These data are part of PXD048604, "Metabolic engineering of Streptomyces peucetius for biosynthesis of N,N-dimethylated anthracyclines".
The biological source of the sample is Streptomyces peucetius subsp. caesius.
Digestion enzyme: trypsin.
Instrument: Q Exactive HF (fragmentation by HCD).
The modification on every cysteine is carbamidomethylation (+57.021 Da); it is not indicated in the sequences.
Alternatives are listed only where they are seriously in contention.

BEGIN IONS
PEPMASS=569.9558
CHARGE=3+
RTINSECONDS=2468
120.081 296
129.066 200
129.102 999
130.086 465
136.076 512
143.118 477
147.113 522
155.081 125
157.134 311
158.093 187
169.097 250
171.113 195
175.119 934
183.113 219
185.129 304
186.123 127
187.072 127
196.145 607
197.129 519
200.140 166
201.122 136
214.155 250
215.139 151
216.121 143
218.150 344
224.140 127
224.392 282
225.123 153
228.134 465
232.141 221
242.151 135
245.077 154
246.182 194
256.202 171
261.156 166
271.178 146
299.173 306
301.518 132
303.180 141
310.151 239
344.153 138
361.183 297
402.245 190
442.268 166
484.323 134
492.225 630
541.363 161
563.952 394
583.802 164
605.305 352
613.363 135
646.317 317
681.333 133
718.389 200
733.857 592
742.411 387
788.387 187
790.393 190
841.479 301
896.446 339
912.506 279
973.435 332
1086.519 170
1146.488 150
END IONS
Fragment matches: 136.076 imm Y, 158.093 y1-NH3, 175.119 y1, 214.155 a2, 224.140 b2-H2O, 225.123 b2-NH3, 242.151 b2, 271.178 a3, 299.173 b3, 344.153 y3-NH3, 361.183 y3, 492.225 y4, 563.952 p-H2O^3, 583.802 y9^2, 605.305 y5, 681.333 b6-NH3, 718.389 y6, 733.857 y12^2, 790.393 y13^2, 973.435 b8-NH3, 1086.519 b9-NH3
Hits:
#1 QLGQDRYELIMGER	0.99
Error: +2.7 ppm
Share of listed intensity explained: 35%
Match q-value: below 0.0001
Neutral mass: 1706.846 Da
Order not shown by the fragments: Q4-D5, R6-E8, G12-E13